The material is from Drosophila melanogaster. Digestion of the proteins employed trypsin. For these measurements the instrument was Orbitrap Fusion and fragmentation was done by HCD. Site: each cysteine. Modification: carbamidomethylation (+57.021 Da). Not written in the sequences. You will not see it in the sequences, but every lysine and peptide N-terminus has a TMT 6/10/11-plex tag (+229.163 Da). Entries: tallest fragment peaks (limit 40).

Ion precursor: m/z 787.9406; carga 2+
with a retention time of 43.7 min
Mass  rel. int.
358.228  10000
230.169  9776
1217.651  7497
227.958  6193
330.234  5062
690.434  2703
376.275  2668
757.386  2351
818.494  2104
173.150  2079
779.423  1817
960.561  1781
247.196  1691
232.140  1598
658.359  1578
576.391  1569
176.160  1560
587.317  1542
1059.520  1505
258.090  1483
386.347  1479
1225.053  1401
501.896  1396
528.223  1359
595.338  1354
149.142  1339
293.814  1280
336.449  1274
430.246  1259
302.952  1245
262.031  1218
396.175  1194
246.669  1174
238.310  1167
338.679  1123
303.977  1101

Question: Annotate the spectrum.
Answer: 376.275 (y1); 576.391 (y3); 690.434 (y4); 818.494 (y5); 960.561 (y7); 1217.651 (y9); 358.228 (b1); 757.386 (b5); 330.234 (a1); 587.317 (a3); 779.423 (p-NH3++); 258.090 (int PC); 528.223 (int PCAAQ); 230.169 (cleaved tag)

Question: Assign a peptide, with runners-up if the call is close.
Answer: QPCAAQNSLK (firm, 99%)